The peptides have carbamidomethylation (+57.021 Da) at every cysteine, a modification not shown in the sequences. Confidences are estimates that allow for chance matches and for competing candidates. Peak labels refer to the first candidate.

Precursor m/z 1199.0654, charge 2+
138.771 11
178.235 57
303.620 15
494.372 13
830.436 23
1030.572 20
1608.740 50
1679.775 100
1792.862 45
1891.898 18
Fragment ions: y8 (830.436) | y15 (1608.740) | y16 (1679.775) | y17 (1792.862)
Candidate peptides:
* SAAEM(ox)VLADDNFSSIVAAVEEGR (confidence 60%)
* anything else (confidence 40%)
Precursor neutral mass: 2396.116 Da

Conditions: Organisms in this study: Spodoptera frugiperda and Trichoplusia ni. Experimental condition: strain: High Five; material: cells; extract: tryptic peptides, high pH reversed-phase prefractionated; method: MaxQuant Andromeda peak list, HCD FTMS. Peptides were generated by digestion with trypsin. Fragment m/z values are singly charged equivalents where a charge could be assigned, and as recorded otherwise.